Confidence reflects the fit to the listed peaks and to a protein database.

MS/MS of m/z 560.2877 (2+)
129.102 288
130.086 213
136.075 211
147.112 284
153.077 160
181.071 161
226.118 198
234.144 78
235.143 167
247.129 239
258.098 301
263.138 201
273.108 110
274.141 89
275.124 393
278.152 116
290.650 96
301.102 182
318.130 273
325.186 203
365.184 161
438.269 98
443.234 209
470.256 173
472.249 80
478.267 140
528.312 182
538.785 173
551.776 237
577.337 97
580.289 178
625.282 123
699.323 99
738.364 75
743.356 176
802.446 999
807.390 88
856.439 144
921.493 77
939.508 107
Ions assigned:
m/z 147.112: y1 +K
m/z 278.152: y2 +M
m/z 365.184: y3 +S
m/z 478.267: y4 +L
m/z 577.337: y5 +V
m/z 802.446: y7 +PQ
m/z 939.508: y8 +H
m/z 470.256: y8++
m/z 181.071: b1 +(carb)-H
m/z 318.130: b2 +H
m/z 129.102: y1-H2O
m/z 130.086: y1-NH3
m/z 921.493: y8-H2O
m/z 625.282: b5-NH3
m/z 738.364: b6-NH3
m/z 153.077: a1
m/z 551.776: precursor-NH3++
m/z 226.118: internal PQ
m/z 325.186: internal PQV
m/z 438.269: internal PQVL
Peptide call: (carb)-HHPQVLSMK (99%)
Mods: carbamylation on the N-terminus | Calculated monoisotopic mass: 1118.5655 Da | Precursor mass error: -4.2 ppm | Share of listed intensity explained: 55% | Observed mass: 1118.561 Da | Order not shown by the fragments: P3-Q4

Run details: Sample origin: Homo sapiens. Sample conditions: run type: fraction series; strain: HEK293; material: cells; dose: 1 mg peptide; fraction: 06. Cleavage enzyme: trypsin. Fragmentation technique: HCD.